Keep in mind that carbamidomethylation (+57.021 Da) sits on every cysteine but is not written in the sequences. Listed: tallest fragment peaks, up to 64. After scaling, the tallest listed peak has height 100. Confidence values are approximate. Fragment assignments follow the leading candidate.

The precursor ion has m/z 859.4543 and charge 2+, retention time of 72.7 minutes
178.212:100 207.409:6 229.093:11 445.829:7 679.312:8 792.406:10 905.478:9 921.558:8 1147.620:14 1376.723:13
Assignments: y5 = 679.312, y6 +L = 792.406, y7 +L = 905.478, y8 +K[+114.0429] = 1147.620, y10 +TQ = 1376.723, b2 +NN = 229.093
Sequence: NNITQK[+114.0429]LLQDFNR [very strong, 99%]
Molecular formula: C73H120N24O24; Calculated monoisotopic mass: 1716.8907 Da; Bond coverage: 6 of 12; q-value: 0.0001; From protein: DNA-dependent protein kinase catalytic subunit (PRKDC, P78527); Residues: 2830-2842; Measured neutral mass: 1716.894 Da

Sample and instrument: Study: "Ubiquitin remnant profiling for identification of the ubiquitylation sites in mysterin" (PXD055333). Sample species: Homo sapiens. Experimental condition: strain: HEK293T; material: cells; genotype: mysterin RING finger and RZ finger mutant (H4014N/H4509A) overexpression; extract: K-ε-GG ubiquitin remnant peptide enrichment. The peptides come from proteins digested with trypsin. The fragmentation method was HCD, and the measurements were made on Orbitrap Fusion Lumos.